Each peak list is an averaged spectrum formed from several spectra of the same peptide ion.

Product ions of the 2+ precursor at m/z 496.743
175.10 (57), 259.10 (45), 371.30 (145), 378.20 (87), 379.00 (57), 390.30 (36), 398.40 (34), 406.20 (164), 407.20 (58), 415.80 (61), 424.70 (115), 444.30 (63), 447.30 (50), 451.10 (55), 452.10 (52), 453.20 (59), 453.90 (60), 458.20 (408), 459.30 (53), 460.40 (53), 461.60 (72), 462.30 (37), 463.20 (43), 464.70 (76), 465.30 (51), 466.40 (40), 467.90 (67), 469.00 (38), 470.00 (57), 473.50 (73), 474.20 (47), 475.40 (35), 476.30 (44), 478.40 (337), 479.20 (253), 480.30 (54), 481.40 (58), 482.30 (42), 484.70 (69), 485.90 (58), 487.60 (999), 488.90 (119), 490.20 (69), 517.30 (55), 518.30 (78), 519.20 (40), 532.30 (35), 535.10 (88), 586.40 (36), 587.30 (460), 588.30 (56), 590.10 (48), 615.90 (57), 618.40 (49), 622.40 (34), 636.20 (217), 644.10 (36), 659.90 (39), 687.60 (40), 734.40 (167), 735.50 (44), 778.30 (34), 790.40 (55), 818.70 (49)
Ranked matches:
1. SGNFESPVR (prob. 0.99)
PTMs: none
Calculated monoisotopic mass: 991.4723 Da
Share of listed intensity explained: 50%
Order taken from the database: S1-G2, P7-V8
Fragment matches: 175.10 y1; 259.10 b3; 371.30 y3; 378.20 a4; 406.20 b4; 407.20 b4 13C; 424.70 y7++; 458.20 y4; 459.30 y4 13C; 487.60 precursor-H2O++; 517.30 b5-H2O; 535.10 b5; 587.30 y5; 588.30 y5 13C; 734.40 y6; 735.50 y6 13C; 790.40 a8

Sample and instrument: The sample was sourced from Schizosaccharomyces pombe. The data were collected using CID fragmentation. Fragments were measured at unit resolution, so match them within 0.5 m/z.